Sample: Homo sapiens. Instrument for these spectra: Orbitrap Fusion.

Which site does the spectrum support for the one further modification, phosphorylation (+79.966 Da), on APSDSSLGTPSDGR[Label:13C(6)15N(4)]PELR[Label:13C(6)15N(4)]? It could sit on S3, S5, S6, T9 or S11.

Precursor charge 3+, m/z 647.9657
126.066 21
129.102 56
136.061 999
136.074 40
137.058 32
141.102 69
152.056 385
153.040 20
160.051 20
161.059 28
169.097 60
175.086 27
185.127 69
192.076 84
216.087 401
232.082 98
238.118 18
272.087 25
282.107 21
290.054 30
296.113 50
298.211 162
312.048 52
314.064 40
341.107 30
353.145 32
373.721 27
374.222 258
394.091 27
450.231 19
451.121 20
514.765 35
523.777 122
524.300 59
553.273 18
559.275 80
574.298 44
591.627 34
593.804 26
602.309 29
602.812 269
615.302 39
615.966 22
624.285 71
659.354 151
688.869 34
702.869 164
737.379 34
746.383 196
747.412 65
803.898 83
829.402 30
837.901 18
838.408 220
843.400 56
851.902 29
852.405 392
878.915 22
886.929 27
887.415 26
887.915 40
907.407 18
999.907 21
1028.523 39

A modification at S3 accounts for b4 at 451.121, y14++ at 746.383 and y15++ at 803.898, whereas one at S5 does not. Ion evidence (y13++ at 702.869, y14++ at 746.383 and y15++ at 803.898) fits S3, not S6. S3, not T9, is consistent with y11++ at 602.812, y13++ at 702.869 and y14++ at 746.383. The location is S3: APS[Phospho]DSSLGTPSDGR[Label:13C(6)15N(4)]PELR[Label:13C(6)15N(4)].

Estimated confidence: 99%
Fragment matches: {"y1": 185.13, "y2": 298.21, "y6++": 374.22, "y9++": 523.78, "y10++": 574.30, "y11++": 602.81, "y12++": 659.35, "y13++": 702.87, "y14++": 746.38, "y15++": 803.90, "y17+++": 624.29, "b2": 169.10, "b4": 451.12, "y11-H2O++": 593.80, "y14-H2O++": 737.38, "y16-H3PO4++": 838.41, "y17-H3PO4++": 886.93, "b3-H3PO4": 238.12, "b4-H3PO4": 353.15, "a2": 141.10, "parent-H3PO4+++": 615.30, "internal GR[Label:13C(6)15N(4)]PE": 450.23}